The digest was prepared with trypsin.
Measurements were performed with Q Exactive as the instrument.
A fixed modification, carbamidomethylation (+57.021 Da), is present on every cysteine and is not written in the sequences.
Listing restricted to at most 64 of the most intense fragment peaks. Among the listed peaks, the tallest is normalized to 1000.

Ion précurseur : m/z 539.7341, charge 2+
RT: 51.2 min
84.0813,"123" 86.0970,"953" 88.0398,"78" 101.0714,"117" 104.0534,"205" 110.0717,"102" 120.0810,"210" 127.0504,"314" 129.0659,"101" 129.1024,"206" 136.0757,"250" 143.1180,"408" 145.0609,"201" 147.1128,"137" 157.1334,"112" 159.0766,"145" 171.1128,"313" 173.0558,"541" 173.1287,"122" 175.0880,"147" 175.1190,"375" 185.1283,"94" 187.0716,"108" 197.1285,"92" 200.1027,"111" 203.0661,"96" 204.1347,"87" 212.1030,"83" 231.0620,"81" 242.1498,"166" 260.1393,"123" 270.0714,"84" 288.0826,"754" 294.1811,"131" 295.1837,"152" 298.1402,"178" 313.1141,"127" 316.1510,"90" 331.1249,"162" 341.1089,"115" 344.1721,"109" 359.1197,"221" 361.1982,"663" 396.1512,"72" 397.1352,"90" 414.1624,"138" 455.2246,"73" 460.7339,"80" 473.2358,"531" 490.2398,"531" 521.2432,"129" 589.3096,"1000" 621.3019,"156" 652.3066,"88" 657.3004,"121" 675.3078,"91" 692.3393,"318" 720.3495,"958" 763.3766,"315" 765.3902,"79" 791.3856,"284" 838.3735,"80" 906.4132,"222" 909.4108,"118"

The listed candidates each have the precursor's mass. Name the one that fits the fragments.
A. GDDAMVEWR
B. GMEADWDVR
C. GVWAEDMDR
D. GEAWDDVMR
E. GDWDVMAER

GDDAMVEWR, choice A.

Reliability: confident
Fragment matches: 175.1190 y1; 361.1982 y2; 490.2398 y3; 589.3096 y4; 720.3495 y5; 791.3856 y6; 906.4132 y7; 173.0558 b2; 288.0826 b3; 359.1197 b4; 344.1721 y2-NH3; 270.0714 b3-H2O; 341.1089 b4-H2O; 145.0609 a2; 331.1249 a4; 159.0766 int(DA-CO); 187.0716 int(DA); 203.0661 int(DD-CO); 231.0620 int(DD); 88.0398 imm D; 104.0534 imm M